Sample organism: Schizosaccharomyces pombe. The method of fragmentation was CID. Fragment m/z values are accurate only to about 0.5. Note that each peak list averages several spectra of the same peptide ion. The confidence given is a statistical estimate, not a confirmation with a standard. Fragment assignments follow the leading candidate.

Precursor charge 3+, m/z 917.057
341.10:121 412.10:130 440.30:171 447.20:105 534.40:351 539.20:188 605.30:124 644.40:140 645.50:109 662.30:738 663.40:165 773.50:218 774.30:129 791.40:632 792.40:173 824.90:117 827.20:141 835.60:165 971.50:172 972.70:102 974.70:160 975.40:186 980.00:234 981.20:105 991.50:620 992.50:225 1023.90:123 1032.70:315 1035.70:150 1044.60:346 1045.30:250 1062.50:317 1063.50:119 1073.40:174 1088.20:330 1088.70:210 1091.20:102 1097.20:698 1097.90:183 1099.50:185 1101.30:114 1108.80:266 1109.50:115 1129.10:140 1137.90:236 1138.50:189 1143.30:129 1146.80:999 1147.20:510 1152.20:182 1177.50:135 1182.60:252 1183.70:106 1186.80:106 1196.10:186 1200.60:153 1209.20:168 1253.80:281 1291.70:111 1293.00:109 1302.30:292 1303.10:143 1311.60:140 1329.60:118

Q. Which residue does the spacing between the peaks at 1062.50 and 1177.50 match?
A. Observed 115.00, residue mass 115.03, matched to aspartate (D).

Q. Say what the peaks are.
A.
- 447.20: y4
- 534.40: y5 +S
- 605.30: y6 +A
- 662.30: y7 +G
- 791.40: y8 +E
- 991.50: y10 +AE
- 1062.50: y11 +A
- 1177.50: y12 +D
- 1291.70: y13 +N
- 824.90: y16^2+ +VEE
- 1032.70: y20^2+
- 1097.20: y21^2+ +E
- 1146.80: y22^2+ +V
- 1196.10: y23^2+ +V
- 1253.80: y24^2+ +D
- 1200.60: b11
- 1329.60: b12 +E
- 980.00: b18^2+
- 1044.60: b19^2+ +E
- 1108.80: b21^2+ +GA
- 1152.20: b22^2+ +S
- 1209.20: b23^2+ +N
- 1302.30: b25^2+ +GE
- 1088.20: y21-H2O^2+
- 341.10: b3-H2O
- 1182.60: b11-H2O
- 1311.60: b12-H2O
- 1099.50: b21-H2O^2+
- 663.40: y7 13C
- 792.40: y8 13C
- 992.50: y10 13C
- 1063.50: y11 13C
- 1183.70: b11-H2O 13C

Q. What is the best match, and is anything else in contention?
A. ENDVVEDDGKVEENDAAEEGASNGEK - almost certain, 99%

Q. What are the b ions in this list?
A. b11, b12, b18, b19, b21, b22, b23 and b25.

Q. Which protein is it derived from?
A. Methionine aminopeptidase 2 (fma2, O60085), residues 22 to 47.